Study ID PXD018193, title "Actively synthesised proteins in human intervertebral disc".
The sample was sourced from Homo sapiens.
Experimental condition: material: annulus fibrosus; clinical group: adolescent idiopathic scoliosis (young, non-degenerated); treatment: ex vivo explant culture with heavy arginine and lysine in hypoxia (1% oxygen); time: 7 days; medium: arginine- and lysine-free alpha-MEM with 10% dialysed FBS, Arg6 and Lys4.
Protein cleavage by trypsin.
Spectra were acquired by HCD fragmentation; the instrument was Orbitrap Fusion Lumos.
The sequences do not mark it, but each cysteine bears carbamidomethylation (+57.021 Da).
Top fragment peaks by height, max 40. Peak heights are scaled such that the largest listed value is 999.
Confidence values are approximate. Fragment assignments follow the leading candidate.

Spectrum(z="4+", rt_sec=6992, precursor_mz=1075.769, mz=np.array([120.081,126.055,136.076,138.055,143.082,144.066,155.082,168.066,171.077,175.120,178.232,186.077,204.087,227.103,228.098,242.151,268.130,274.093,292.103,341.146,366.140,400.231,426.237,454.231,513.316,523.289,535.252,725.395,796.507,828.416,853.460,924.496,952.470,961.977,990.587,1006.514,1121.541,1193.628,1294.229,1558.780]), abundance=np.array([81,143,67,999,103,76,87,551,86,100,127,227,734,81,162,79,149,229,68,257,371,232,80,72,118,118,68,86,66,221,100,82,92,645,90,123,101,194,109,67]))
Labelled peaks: no ion series assigned
Possible sequences: no reliable match
Observed mass: 4299.047 Da